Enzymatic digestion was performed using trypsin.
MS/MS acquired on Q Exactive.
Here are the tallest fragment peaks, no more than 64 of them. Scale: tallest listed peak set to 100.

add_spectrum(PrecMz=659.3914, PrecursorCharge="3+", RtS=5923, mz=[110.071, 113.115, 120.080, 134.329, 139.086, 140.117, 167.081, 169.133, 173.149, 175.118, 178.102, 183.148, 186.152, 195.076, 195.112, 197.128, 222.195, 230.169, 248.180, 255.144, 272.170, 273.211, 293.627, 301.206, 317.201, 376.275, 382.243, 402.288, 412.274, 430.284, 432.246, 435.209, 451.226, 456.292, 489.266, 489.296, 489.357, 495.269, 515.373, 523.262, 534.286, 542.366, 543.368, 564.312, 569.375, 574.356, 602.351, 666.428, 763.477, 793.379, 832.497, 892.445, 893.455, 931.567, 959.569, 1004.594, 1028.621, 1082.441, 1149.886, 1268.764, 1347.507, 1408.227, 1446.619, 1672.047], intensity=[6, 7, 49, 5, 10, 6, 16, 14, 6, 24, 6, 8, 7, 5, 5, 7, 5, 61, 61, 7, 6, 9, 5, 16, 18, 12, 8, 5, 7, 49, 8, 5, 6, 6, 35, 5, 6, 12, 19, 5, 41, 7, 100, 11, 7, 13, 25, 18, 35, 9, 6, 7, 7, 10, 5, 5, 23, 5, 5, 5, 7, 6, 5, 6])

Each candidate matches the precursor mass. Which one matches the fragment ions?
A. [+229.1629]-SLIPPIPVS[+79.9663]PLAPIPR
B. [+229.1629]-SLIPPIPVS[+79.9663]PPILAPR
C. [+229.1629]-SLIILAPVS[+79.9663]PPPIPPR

Final answer: B, [+229.1629]-SLIPPIPVS[+79.9663]PPILAPR. b and y ions that find a matching peak: 8 for A, 10 for B and 5 for C.

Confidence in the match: 99%
Fragment annotation:
y1: 175.118
intact tag: 230.169
y2-17: 255.144
y2: 272.170
b1: 317.201
y7(2+): 382.243
a2: 402.288
b2-18: 412.274
b2: 430.284
y4: 456.292
a3: 515.373
b3: 543.368
y5: 569.375
y6: 666.428
y7: 763.477
y8-98: 832.497
y9-98: 931.567
y10-98: 1028.621